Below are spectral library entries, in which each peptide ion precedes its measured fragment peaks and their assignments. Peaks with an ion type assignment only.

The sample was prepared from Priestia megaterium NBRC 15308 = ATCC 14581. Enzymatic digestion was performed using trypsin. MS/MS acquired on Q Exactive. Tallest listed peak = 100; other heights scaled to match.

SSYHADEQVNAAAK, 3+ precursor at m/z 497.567
110.071,93 "imm(H)";
129.102,100 "y1-H2O";
130.086,43 "y1-NH3";
136.076,25 "imm(Y)";
143.081,10 "int. AA";
147.076,51 "a2";
147.113,60 "y1";
158.092,14 "int. NA-CO";
175.071,25 "b2";
186.087,53 "int. NA";
200.139,25 "y2-H2O";
201.124,7 "y2-NH3";
209.103,26 "int. HA";
214.118,22 "int. VN";
218.150,81 "y2";
257.124,53 "int. NAA";
273.135,11 "int. YH-CO";
285.155,20 "int. VNA";
289.186,47 "y3";
301.129,60 "int. YH";
324.129,21 "int. HAD";
328.161,24 "int. NAAA";
356.194,9 "int. VNAA";
360.223,47 "y4";
370.150,19 "int. SYH-H2O";
372.165,14 "int. YHA";
388.161,13 "int. SYH";
395.655,9 "b7++";
447.197,15 "a4";
453.173,7 "int. HADE";
457.239,20 "y5-NH3";
474.266,94 "y5";
475.192,23 "b4";
487.193,21 "int. YHAD";
546.231,19 "b5";
573.333,56 "y6";
661.257,43 "b6";
684.368,11 "y7-NH3";
772.284,8 "b7-H2O";
790.297,25 "b7";
918.358,14 "b8"
Confidence: 0.99

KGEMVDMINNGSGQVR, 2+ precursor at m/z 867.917
168.113,6 "b2-H2O";
169.097,8 "b2-NH3";
175.119,31 "y1";
186.124,8 "b2";
187.072,5 "int. GE";
261.089,6 "int. EM";
274.186,3 "y2";
297.156,18 "b3-H2O";
298.139,9 "b3-NH3";
315.165,8 "b3";
318.112,15 "int. GEM";
346.143,6 "int. MVD";
417.181,5 "int. GEMV";
442.239,4 "y4-NH3";
446.207,17 "b4";
459.266,9 "y4";
517.280,18 "a5";
527.262,5 "b5-H2O";
545.274,13 "b5";
546.290,8 "y5";
586.303,4 "y6-NH3";
603.321,25 "y6";
660.299,10 "b6";
717.365,28 "y7";
814.382,16 "y8-NH3";
831.404,69 "y8";
859.405,4 "p-NH3++";
944.489,51 "y9";
1058.504,6 "y10-NH3";
1075.529,100 "y10";
1173.528,4 "y11-NH3";
1190.559,76 "y11";
1289.623,21 "y12";
1606.723,11 "y15";
1734.826,18 "p"
Confidence: 0.99

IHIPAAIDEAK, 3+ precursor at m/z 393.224
84.045,2 "imm(E-H2O)";
84.081,20 "imm(K-NH3)";
86.097,100 "imm(L/I)";
102.055,2 "imm(E)";
110.071,8 "imm(H)";
129.102,25 "y1-H2O";
130.086,13 "y1-NH3";
147.113,18 "y1";
157.133,9 "int. AI-CO";
169.097,3 "int. PA";
185.129,2 "int. AI";
200.139,5 "y2-H2O";
201.123,4 "y2-NH3";
211.144,1 "int. IP";
217.082,5 "int. DE-CO";
218.150,29 "y2";
223.155,6 "a2";
229.117,5 "int. ID";
233.140,2 "b2-H2O";
240.134,5 "int. PAA";
245.077,12 "int. DE";
251.150,50 "b2";
282.181,2 "int. IPA";
300.157,2 "int. AID";
316.115,3 "int. DEA";
329.182,13 "y3-H2O";
346.224,3 "b3-H2O";
347.193,7 "y3";
353.218,2 "int. IPAA";
358.161,1 "int. IDE";
364.234,52 "b3";
419.240,3 "int. HIPA";
445.195,2 "y4-NH3";
462.220,26 "y4";
532.322,7 "b5";
575.303,1 "y5";
603.361,5 "b6";
646.340,2 "y6"
Confidence: 0.99

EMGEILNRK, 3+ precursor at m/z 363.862
84.045,25 "imm(E-H2O)";
84.081,27 "imm(K-NH3)";
86.097,100 "imm(L/I)";
102.055,11 "a1";
104.053,15 "imm(M)";
112.087,2 "imm(R-NH3)";
129.102,15 "y1-H2O";
130.086,6 "y1-NH3";
147.113,6 "y1";
209.130,2 "y3++";
233.095,3 "a2";
243.079,7 "b2-H2O";
300.154,7 "int. GEI";
303.213,3 "y2";
384.235,3 "int. LNR";
399.245,2 "y3-H2O";
400.229,7 "y3-NH3";
417.256,32 "y3";
512.331,2 "y4-H2O";
513.314,6 "y4-NH3";
530.340,63 "y4";
626.394,2 "y5-NH3";
643.424,40 "y5";
754.456,12 "y6-H2O";
829.488,12 "y7"
Confidence: 0.99